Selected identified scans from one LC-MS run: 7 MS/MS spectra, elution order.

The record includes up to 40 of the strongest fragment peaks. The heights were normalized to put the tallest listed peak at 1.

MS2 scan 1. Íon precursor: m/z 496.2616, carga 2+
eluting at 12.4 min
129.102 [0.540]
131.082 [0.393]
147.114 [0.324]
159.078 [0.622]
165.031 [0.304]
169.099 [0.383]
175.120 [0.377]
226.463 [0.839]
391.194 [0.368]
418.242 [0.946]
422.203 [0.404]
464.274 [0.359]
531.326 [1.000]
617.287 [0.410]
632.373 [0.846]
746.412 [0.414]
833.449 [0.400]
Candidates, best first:
1. TGSNTISVGR (99%)
Calculated monoisotopic mass: 990.5094 Da | Precursor error: -0.8 ppm | Matched intensity: 56% | Neutral mass: 990.509 Da
Fragment assignments: 131.082 is a2; 159.078 is b2; 175.120 is y1; 418.242 is y4; 531.326 is y5; 632.373 is y6; 746.412 is y7; 833.449 is y8

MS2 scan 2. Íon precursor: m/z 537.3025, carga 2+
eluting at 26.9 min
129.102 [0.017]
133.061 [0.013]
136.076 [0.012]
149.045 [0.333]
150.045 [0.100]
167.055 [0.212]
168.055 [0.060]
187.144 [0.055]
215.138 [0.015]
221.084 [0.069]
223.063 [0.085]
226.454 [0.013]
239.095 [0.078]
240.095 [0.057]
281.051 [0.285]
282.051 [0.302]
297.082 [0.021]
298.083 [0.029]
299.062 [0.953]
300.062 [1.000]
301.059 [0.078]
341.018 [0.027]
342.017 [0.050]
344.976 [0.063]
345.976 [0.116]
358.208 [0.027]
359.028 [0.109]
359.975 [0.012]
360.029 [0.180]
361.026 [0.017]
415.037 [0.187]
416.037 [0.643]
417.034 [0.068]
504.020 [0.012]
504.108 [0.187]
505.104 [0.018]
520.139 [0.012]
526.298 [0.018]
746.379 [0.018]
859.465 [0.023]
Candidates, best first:
1. TIIGYPAPNK (90%)
Calculated monoisotopic mass: 1072.5917 Da | Precursor error: -1.2 ppm | Matched intensity: 3% | Neutral mass: 1072.590 Da
Fragment assignments: 129.102 is y1-H2O; 136.076 is imm Y; 187.144 is a2; 215.138 is b2; 358.208 is y3; 526.298 is y5; 746.379 is y7; 859.465 is y8

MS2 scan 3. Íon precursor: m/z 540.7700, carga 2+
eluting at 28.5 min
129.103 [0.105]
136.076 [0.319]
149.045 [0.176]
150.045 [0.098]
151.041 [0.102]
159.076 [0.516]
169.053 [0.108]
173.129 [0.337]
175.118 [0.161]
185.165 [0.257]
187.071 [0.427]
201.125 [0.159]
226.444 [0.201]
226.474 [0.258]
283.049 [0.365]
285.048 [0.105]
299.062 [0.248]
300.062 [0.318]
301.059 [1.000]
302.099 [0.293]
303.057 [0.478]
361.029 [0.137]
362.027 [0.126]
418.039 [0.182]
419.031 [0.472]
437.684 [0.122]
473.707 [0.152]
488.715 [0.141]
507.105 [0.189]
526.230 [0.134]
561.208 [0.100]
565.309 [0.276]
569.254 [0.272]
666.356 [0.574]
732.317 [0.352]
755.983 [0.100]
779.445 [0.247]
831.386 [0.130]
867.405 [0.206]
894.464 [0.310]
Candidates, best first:
1. DADLTYNLR (99%)
Calculated monoisotopic mass: 1079.5247 Da | Precursor error: +0.7 ppm | Matched intensity: 30% | Neutral mass: 1079.525 Da
Fragment assignments: 136.076 is imm Y; 159.076 is a2; 175.118 is y1; 187.071 is b2; 302.099 is b3; 565.309 is y4; 666.356 is y5; 779.445 is y6; 894.464 is y7

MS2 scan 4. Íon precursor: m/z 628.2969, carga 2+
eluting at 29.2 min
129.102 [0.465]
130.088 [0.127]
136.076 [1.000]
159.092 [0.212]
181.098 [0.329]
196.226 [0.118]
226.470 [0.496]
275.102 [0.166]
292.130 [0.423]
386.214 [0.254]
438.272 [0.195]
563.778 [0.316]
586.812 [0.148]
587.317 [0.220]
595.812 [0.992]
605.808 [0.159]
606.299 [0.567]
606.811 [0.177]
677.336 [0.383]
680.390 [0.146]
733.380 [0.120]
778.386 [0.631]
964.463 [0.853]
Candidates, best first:
1. YQWTAGYPGGR (99%)
Calculated monoisotopic mass: 1254.5782 Da | Precursor error: +0.9 ppm | Matched intensity: 53% | Neutral mass: 1254.579 Da
Fragment assignments: 136.076 is imm Y; 159.092 is imm W; 275.102 is b2-NH3; 292.130 is b2; 386.214 is y4; 606.299 is y6; 677.336 is y7; 778.386 is y8; 964.463 is y9

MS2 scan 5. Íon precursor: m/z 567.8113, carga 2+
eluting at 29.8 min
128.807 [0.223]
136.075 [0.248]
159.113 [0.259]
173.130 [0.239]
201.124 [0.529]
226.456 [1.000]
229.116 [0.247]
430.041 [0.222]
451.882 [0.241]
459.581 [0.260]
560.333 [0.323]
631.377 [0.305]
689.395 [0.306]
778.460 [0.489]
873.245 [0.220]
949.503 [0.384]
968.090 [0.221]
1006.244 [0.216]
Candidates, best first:
1. VEQFAGSVLGK (90%)
Calculated monoisotopic mass: 1133.6081 Da | Precursor error: -0.0 ppm | Matched intensity: 32% | Neutral mass: 1133.608 Da
Fragment assignments: 201.124 is a2; 229.116 is b2; 560.333 is y6; 631.377 is y7; 778.460 is y8

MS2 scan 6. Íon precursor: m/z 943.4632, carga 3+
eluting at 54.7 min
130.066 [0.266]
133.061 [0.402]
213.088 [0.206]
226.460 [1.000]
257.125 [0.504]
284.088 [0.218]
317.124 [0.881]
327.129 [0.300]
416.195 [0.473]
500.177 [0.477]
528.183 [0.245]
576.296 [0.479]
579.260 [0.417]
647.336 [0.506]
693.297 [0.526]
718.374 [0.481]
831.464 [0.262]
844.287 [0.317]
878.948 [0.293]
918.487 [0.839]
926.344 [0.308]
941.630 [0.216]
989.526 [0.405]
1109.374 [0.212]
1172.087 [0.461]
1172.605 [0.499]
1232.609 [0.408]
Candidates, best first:
1. ANALSPDMQAAINDALDQASLAAGSGEVK (90%)
Calculated monoisotopic mass: 2827.3658 Da | Precursor error: +0.7 ppm | Matched intensity: 33% | Neutral mass: 2827.368 Da
Fragment assignments: 257.125 is b3; 576.296 is y6; 647.336 is y7; 718.374 is y8; 831.464 is y9; 918.487 is y10; 989.526 is y11; 1232.609 is y13

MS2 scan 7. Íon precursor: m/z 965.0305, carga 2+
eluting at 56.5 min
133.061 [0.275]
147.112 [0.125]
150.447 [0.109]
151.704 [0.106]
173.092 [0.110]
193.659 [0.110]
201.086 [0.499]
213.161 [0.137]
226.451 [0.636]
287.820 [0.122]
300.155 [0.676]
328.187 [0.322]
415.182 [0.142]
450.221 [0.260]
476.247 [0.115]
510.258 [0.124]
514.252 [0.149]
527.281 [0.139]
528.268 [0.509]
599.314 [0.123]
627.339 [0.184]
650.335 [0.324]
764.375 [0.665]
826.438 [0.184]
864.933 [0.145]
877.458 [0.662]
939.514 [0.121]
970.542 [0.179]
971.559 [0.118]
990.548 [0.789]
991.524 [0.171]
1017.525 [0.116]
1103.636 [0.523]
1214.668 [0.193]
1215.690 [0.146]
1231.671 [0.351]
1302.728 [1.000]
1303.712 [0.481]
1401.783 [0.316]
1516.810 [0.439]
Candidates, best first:
1. AEVLDVAQLLLNSLDTSK (99%)
Calculated monoisotopic mass: 1928.0466 Da | Precursor error: -0.1 ppm | Matched intensity: 72% | Neutral mass: 1928.046 Da
Fragment assignments: 147.112 is y1; 173.092 is a2; 201.086 is b2; 213.161 is int. VL; 300.155 is b3; 328.187 is int. VLD; 450.221 is y4; 510.258 is b5-H2O; 528.268 is b5; 627.339 is b6; 650.335 is y6; 764.375 is y7; 826.438 is b8; 877.458 is y8; 939.514 is b9; 990.548 is y9; 1103.636 is y10; 1214.668 is y11-NH3; 1231.671 is y11; 1302.728 is y12; 1401.783 is y13; 1516.810 is y14

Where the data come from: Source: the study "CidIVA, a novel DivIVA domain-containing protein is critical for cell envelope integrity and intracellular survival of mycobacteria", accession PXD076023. Conditions of this sample: organism: Mycobacterium smegmatis; material: cell lysate immunoprecipitate; treatment: anti-FLAG pull-down; time: 12 h growth. The sample was digested using trypsin. Data were collected with HCD fragmentation on orbitrap.